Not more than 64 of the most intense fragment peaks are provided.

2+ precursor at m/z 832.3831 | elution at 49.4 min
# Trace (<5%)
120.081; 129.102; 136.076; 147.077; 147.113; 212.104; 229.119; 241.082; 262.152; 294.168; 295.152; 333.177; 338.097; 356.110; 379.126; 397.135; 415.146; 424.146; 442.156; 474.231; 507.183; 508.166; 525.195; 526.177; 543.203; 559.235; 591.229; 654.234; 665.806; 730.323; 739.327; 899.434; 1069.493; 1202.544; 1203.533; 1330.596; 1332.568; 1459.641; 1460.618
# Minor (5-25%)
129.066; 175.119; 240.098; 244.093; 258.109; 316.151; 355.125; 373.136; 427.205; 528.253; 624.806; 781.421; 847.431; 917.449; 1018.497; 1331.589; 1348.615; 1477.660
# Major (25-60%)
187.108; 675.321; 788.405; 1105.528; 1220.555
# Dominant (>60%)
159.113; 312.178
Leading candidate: SVEQDSTELFTN[+0.9840]HR - 99%
Modified residues: deamidation on N12
Calculated monoisotopic mass: 1662.7485 Da
Precursor mass error: +1.9 ppm
Explained intensity: 84%
Bonds covered: 12 of 13
From protein: Protein PTHB1 (BBS9, Q3SYG4)
Residues: 855-868
Taxon: Homo sapiens
Neutral mass: 1662.752 Da
Order not fixed by the main ion series: S1-V2
Ion assignments: 120.08 -> immonium F, 159.11 -> a2, 175.12 -> y1, 187.11 -> b2, 229.12 -> int(VE), 240.10 -> int(EQ-H2O), 244.09 -> int(QD), 258.11 -> int(EQ), 294.17 -> y2-H2O, 295.15 -> y2-NH3, 312.18 -> y2, 316.15 -> b3, 355.13 -> int(EQD-H2O), 373.14 -> int(EQD), 427.21 -> y3, 528.25 -> y4, 559.24 -> b5, 665.81 -> y11-H2O^2, 675.32 -> y5, 730.32 -> y12-H2O^2, 739.33 -> y12^2, 788.41 -> y6, 899.43 -> y7-H2O, 917.45 -> y7, 1018.50 -> y8, 1105.53 -> y9, 1202.54 -> y10-H2O, 1203.53 -> y10-NH3, 1220.56 -> y10, 1330.60 -> y11-H2O, 1331.59 -> y11-NH3, 1348.62 -> y11, 1459.64 -> y12-H2O, 1460.62 -> y12-NH3, 1477.66 -> y12

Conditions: The biological source of the sample is Homo sapiens. Recorded for this sample: clinical group: histologically normal; time: adult; material: testis; extract: basic reversed-phase peptide fractionation; method: basic reversed-phase fractionation, LTQ Orbitrap Elite; fraction: 19. Digestion of the proteins employed trypsin. The fragmentation method was HCD.